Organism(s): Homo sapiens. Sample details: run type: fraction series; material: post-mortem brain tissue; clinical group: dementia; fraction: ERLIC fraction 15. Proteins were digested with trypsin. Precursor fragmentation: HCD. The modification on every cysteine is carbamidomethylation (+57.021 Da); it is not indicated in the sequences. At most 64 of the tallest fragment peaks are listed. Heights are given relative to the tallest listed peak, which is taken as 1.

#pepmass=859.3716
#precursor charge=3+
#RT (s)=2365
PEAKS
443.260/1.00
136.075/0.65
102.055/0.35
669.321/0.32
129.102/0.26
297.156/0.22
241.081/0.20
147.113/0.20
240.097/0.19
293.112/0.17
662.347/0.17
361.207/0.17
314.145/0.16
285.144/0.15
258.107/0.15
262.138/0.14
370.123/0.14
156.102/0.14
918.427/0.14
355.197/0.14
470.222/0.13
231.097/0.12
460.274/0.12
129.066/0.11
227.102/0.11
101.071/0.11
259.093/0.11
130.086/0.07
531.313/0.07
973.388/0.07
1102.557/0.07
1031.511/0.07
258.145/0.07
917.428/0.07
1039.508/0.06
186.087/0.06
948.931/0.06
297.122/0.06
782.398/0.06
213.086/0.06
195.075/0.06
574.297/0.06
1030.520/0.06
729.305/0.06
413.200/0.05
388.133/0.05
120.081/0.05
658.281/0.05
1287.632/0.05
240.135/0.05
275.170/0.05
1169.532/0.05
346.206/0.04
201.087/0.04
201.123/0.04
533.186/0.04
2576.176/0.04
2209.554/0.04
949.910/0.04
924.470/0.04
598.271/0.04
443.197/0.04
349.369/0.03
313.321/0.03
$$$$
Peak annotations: 147.11 y1 +K; 262.14 y2 +D; 361.21 y3 +V; 460.27 y4 +V; 531.31 y5 +A; 662.35 y6 +M; 924.47 y8 +YV; 1039.51 y9 +D; 948.93 y16²⁺; 259.09 b2 +EE; 388.13 b3 +E; 129.10 y1-H2O; 130.09 y1-NH3; 241.08 b2-H2O; 370.12 b3-H2O; 533.19 b4-H2O; 102.06 a1; 231.10 a2; 658.28 internal-PEK[+43.0058]ME; 136.08 immonium Y
Peptide candidates: {"EEEYEPEK[+43.0058]MEAEDYVMAVVDK": "almost certain"}
Modified residues: carbamylation on K8
Molecular formula: C110H166N24O43S2
Monoisotopic mass: 2575.0982 Da
Error: -2.0 ppm
Bond coverage: 11 of 20
Species: Homo sapiens
Order not shown by the fragments: Y4-E5, P6-E12, Y14-V15